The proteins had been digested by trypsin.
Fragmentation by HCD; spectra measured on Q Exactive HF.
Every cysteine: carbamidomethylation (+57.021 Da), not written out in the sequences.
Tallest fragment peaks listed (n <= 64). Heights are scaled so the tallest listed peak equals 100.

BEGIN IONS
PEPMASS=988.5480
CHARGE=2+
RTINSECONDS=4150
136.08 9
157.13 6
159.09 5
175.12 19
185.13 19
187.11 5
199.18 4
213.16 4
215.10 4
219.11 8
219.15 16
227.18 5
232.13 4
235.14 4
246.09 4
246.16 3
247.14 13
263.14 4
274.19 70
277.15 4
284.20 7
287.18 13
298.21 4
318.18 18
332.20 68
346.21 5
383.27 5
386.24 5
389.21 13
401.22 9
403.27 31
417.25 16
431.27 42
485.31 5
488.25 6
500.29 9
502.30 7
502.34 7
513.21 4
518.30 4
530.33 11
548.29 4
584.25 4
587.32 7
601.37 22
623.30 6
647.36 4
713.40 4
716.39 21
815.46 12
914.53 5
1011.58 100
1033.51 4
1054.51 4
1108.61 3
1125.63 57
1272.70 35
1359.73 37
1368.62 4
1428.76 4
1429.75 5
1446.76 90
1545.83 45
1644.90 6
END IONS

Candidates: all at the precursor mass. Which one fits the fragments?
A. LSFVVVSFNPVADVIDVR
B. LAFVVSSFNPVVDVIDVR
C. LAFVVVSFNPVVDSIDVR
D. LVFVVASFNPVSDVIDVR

The answer is B, LAFVVSSFNPVVDVIDVR.

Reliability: 0.99
Marked peaks: 157.13 = a2+, 175.12 = y1+, 185.13 = b2+, 187.11 = VS internal, 213.16 = VI internal, 215.10 = VD internal, 219.11 = AF internal, 219.15 = FV-CO internal, 247.14 = FV internal, 274.19 = y2+, 318.18 = AFV internal, 332.20 = b3+, 346.21 = FVV internal, 389.21 = y3+, 403.27 = a4+, 417.25 = AFVV internal, 431.27 = b4+, 502.30 = y4+, 502.34 = a5+, 530.33 = b5+, 601.37 = y5+, 716.39 = y6+, 815.46 = y7+, 914.53 = y8+, 1011.58 = y9+, 1108.61 = y10-NH3+, 1125.63 = y10+, 1272.70 = y11+, 1359.73 = y12+, 1428.76 = y13-H2O+, 1429.75 = y13-NH3+, 1446.76 = y13+, 1545.83 = y14+, 1644.90 = y15+